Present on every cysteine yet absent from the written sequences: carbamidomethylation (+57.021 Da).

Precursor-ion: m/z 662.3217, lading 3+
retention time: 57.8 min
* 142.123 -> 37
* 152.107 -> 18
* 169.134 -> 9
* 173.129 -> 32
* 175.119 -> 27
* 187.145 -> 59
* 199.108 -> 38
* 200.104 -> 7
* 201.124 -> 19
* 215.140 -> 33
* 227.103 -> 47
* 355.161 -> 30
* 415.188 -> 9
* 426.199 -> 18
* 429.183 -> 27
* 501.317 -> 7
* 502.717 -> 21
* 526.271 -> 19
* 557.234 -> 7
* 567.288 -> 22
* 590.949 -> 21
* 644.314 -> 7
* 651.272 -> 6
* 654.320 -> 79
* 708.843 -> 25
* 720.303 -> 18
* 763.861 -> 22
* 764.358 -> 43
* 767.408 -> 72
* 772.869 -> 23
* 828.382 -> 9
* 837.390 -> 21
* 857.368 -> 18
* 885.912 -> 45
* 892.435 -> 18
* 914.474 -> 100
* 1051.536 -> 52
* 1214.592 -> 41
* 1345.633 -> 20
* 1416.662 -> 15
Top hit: LTPEQAMYHFLSGYTAR (confident)
Molecular formula: C90H133N23O26S; Precursor mass error: -4.0 ppm; Bonds covered: 12 of 16; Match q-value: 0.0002; Measured neutral mass: 1983.943 Da; Residues whose order the peaks leave open: L1-T2, G13-A16
Annotated peaks: 914.474 is y8, 654.320 is y6, 767.408 is y7, 187.145 is a2, 1051.536 is y9, 227.103 is internal-PE, 885.912 is y15(2+), 764.358 is y13-17(2+), 1214.592 is y10, 199.108 is internal-TP, 215.140 is b2, 173.129 is internal-LS-28, 355.161 is internal-PEQ, 175.119 is y1, 708.843 is y12(2+), 772.869 is y13(2+), 567.288 is y5, 763.861 is y13-18(2+), 837.390 is y14(2+), 590.949 is y15(3+), 1345.633 is y11, 201.124 is internal-LS, 526.271 is y9(2+), 426.199 is internal-PEQA, 720.303 is internal-PEQAMY, 1416.662 is y12, 828.382 is y14-18(2+), 200.104 is internal-QA

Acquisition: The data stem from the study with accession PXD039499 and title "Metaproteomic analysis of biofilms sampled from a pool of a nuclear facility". The sample: organism: biofilm bacterial community (Sphingomonas, Caulobacter, Acidovorax); material: biofilm scraped from pool wall; setting: storage pool for radioactive materials in a nuclear facility. For digestion, trypsin was used. Source instrument: Q Exactive HF.